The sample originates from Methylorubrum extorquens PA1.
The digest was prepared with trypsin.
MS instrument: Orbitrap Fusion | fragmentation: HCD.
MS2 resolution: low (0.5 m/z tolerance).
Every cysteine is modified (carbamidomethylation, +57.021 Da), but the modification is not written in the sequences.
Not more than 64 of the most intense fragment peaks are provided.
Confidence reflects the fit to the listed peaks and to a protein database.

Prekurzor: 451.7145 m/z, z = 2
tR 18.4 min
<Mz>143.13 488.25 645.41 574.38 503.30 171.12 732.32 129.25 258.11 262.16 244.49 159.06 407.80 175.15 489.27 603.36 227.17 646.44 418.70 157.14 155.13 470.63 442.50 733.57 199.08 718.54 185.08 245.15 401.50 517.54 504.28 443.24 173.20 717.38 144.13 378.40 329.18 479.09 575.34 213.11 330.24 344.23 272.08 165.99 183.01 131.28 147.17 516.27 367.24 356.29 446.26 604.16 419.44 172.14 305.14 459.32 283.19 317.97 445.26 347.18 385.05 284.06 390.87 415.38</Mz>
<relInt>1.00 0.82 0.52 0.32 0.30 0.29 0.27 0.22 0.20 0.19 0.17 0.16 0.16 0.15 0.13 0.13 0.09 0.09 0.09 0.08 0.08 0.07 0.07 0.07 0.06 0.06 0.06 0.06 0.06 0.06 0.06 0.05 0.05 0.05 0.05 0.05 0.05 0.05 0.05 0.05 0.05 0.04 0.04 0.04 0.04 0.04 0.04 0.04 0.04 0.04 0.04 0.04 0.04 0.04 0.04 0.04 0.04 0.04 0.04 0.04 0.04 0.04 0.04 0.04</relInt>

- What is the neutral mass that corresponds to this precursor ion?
  901.414 Da, where the mass equals 2 times (m/z − 1.00728).

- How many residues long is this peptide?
  8 residues in total.

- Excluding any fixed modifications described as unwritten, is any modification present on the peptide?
  Negative.

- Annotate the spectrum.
  m/z 143.13: a2
m/z 157.14: y1-H2O
m/z 171.12: b2
m/z 175.15: y1
m/z 244.49: y4^2
m/z 262.16: y2
m/z 272.08: a3
m/z 488.25: y4
m/z 489.27: y4 M+1
m/z 603.36: y5
m/z 732.32: y6

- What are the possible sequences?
  GIEDPESR, 99%